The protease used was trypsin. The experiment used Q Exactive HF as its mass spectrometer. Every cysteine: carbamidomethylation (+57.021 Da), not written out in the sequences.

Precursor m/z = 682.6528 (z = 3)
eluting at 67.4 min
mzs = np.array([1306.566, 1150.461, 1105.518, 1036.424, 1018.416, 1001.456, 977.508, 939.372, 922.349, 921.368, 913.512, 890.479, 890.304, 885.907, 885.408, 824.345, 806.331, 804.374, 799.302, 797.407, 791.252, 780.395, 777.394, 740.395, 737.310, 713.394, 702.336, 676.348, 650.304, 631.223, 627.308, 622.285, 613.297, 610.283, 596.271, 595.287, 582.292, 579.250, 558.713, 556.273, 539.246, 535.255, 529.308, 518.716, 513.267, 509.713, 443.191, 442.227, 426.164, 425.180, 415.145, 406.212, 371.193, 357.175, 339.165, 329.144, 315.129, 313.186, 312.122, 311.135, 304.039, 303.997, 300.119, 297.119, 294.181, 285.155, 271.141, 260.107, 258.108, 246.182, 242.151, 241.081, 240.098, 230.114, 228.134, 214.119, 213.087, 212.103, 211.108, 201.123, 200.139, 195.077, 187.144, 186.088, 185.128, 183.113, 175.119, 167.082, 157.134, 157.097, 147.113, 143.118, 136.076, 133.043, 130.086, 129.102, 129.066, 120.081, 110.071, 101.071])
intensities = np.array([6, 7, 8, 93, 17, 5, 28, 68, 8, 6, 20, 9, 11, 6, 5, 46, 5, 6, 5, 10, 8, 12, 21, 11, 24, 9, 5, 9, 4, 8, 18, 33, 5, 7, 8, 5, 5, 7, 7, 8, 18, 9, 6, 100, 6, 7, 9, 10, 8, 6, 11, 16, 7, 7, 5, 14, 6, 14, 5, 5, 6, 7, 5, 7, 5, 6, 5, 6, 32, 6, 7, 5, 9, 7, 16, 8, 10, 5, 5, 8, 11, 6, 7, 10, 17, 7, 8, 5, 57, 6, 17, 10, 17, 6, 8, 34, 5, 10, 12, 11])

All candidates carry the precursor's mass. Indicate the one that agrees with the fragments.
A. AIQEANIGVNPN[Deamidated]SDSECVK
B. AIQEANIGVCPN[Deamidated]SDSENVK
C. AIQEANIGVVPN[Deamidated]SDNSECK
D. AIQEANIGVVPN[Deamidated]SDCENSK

A.

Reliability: 99%
Peak assignments:
mz,ion
147.113,y1
246.182,y2
406.212,y3
535.255,y4
622.285,y5
737.310,y6
824.345,y7
939.372,y8
1036.424,y9
518.716,y9^2+
1150.461,y10
1306.566,y12
185.128,b2
313.186,b3
442.227,b4
513.267,b5
627.308,b6
740.395,b7
797.407,b8
129.102,y1-18
130.086,y1-17
806.331,y7-18
921.368,y8-18
922.349,y8-17
1018.416,y9-18
509.713,y9-18^2+
610.283,b6-17
780.395,b8-17
157.134,a2
157.097,int(GV)
186.088,int(AN)
200.139,int(NI-28)
212.103,int(NP)
213.087,int(PN[Deamidated])
214.119,int(VN)
228.134,int(NI)
230.114,int(QE-28)
240.098,int(QE-18)
242.151,int(IQ)
258.108,int(QE)
260.107,int(CV)
271.141,int(GVN)
285.155,int(NIG)
297.119,int(EAN-18)
300.119,int(PN[Deamidated]S)
311.135,int(QEA-18)
315.129,int(EAN)
329.144,int(QEA)
371.193,int(IQE)
415.145,int(PN[Deamidated]SD)
443.191,int(QEAN)
631.223,int(PN[Deamidated]SDSE)
101.071,imm Q
133.043,imm C(cam)